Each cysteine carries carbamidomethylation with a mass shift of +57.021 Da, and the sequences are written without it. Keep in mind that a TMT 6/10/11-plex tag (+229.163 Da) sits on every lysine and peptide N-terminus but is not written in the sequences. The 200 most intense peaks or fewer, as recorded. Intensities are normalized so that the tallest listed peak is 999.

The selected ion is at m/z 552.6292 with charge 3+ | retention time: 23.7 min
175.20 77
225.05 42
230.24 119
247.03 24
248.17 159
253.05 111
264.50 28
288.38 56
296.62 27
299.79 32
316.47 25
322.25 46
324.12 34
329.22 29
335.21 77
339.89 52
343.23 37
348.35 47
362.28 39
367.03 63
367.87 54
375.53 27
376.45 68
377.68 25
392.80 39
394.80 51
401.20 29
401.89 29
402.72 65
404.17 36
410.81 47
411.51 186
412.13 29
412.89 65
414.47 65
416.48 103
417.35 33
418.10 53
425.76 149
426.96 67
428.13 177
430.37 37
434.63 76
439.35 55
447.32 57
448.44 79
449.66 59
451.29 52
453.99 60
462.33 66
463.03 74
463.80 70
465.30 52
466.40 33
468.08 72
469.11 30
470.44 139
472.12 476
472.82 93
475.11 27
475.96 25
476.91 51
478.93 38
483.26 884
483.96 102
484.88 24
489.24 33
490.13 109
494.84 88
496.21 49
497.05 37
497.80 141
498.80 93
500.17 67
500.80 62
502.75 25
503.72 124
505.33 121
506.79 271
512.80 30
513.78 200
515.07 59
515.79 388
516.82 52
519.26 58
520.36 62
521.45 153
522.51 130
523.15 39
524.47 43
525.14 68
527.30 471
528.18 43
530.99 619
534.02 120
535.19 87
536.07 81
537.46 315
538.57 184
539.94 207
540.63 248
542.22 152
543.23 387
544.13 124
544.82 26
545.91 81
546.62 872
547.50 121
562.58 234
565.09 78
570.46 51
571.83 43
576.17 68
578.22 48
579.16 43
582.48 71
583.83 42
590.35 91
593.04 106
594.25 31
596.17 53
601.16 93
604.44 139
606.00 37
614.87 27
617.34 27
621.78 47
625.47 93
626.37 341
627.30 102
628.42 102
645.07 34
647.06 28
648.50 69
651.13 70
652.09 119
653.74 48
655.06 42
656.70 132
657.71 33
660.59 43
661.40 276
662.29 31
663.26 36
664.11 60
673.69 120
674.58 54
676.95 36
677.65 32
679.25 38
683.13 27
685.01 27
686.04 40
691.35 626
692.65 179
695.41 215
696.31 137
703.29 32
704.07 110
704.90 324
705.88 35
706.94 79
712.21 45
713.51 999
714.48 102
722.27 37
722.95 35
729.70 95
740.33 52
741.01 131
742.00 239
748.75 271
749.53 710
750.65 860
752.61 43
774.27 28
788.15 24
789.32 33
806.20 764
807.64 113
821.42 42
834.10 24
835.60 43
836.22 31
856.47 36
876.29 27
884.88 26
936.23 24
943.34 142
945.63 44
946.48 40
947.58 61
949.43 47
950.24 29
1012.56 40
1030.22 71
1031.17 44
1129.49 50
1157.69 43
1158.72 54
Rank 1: VVVVSHDENLCR [confident, 99%]
PTMs: only the fixed ones
Molecular formula: C67[13C]4H119N20[15N]O22S
Precursor error: -0.4 ppm
Backbone bonds with an ion: 9 of 11
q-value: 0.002
Neutral mass: 1654.866 Da
Order not shown by the fragments: E8-L10
Fragment ions: 175.20 y_1, 335.21 y_2, 691.35 y_5, 806.20 y_6, 943.34 y_7, 472.12 y_7++, 515.79 y_8++, 1129.49 y_9, 329.22 b_1, 428.13 b_2, 527.30 b_3, 626.37 b_4, 713.51 b_5, 425.76 b_6++, 483.26 b_7++, 661.40 b_10++, 695.41 b_5-H2O, 546.62 prec-H2O+++, 528.18 b_3 13C, 627.30 b_4 13C, 714.48 b_5 13C

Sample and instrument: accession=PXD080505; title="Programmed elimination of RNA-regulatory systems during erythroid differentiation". The study's record names Homo sapiens and Mus musculus. Experimental condition: material: sorted blood reticulocytes; method: TMT multiplexed, SPS-MS3 with FAIMS; fraction: BPRP fraction 02. Enzyme used for proteolysis: trypsin. Fragmentation by CID. Expect fragment mass errors of up to 0.5 m/z.